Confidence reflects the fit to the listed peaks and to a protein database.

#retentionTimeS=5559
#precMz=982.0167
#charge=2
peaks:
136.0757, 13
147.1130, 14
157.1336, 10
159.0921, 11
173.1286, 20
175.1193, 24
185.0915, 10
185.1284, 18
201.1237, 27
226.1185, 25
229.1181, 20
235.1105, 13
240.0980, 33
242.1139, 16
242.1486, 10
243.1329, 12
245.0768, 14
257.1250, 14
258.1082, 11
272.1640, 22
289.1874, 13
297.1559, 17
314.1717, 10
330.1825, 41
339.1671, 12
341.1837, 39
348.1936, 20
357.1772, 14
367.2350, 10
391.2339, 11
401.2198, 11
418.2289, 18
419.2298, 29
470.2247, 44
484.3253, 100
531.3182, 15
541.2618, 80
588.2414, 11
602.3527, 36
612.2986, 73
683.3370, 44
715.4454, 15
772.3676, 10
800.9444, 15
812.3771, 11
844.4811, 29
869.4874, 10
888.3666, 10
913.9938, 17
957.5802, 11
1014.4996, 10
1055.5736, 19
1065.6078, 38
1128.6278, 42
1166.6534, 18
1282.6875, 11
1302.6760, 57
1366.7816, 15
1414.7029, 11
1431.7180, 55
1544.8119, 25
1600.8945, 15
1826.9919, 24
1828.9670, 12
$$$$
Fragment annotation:
147.1130  y1
201.1237  y2-NH3
235.1105  b2
272.1640  y3-NH3
289.1874  y3
314.1717  ALE internal
330.1825  b3-H2O
339.1671  NIE-H2O internal
348.1936  b3
357.1772  NIE internal
391.2339  a4
401.2198  b4-H2O
418.2289  y4
419.2298  b4
531.3182  y5
602.3527  y6
715.4454  y7
844.4811  y8
1128.6278  y11
1302.6760  y12
1414.7029  b13-H2O
1431.7180  y13
1544.8119  y14
ID: FSLALEC[+71.0371]GNIEIALEAAK
Probability correct: 90%
Monoisotopic mass: 1962.0132 Da
From protein: Coatomer subunit alpha (COPA, P53621)
Precursor neutral mass: 1962.019 Da

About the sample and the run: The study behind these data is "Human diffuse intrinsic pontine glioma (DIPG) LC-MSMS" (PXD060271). Material from Homo sapiens was analysed. The study examines how H3.3K27M oncohistones drive CREB5/ID1 expression to sustain stem-like states in diffuse intrinsic pontine glioma (DIPG) cells, and how CREB5 works with the chromatin remodeler BRG1. This dataset is an anti-Flag immunoprecipitation mass spectrometry experiment in DIPG cells, comparing a Flag-tagged bait with an empty vector control. Sample details: material: cells; extract: anti-Flag immunoprecipitation. Protease used: trypsin. Precursors were fragmented using HCD; instrument: Q Exactive HF.